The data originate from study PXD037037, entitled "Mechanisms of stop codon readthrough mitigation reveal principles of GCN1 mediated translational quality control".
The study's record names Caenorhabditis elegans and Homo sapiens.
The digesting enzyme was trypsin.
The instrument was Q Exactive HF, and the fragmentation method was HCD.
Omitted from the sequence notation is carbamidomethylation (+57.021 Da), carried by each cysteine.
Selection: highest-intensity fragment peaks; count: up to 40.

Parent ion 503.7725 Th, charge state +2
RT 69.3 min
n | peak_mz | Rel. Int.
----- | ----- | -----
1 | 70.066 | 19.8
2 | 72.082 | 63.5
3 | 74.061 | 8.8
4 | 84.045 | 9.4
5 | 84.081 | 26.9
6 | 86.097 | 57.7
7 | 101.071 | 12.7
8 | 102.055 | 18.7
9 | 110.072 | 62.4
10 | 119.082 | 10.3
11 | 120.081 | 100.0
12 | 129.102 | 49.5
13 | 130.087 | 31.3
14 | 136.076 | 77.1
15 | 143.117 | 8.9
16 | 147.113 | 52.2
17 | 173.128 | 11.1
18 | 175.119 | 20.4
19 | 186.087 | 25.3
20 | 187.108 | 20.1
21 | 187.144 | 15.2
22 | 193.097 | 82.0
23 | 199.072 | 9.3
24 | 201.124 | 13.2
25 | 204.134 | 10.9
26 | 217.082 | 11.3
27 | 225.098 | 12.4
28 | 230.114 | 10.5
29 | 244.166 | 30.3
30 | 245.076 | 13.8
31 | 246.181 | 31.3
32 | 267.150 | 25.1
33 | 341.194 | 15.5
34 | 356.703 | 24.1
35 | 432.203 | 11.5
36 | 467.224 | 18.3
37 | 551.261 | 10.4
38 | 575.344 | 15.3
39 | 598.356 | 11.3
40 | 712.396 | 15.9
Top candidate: FFHSLEVK [very likely, 95%]
Modifications: none
Formula: C49H71N11O12
Calculated monoisotopic mass: 1005.5284 Da
Cleavages seen: 4 of 7
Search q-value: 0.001
Taxon: Caenorhabditis elegans
Neutral mass: 1005.530 Da
Order taken from the database: S4-E6
What each peak is: {"120.081": "imm. F", "72.082": "imm. V", "110.072": "imm. H", "86.097": "imm. L/I", "147.113": "y1+", "129.102": "y1-H2O+", "130.087": "y1-NH3+", "246.181": "y2+", "84.081": "imm. K-NH3", "267.150": "a2+", "356.703": "y6++", "102.055": "imm. E", "467.224": "int. HSLE", "712.396": "y6+", "575.344": "y5+", "201.124": "int. SL", "225.098": "int. HS", "432.203": "b3+", "173.128": "int. SL-CO", "84.045": "imm. E-H2O"}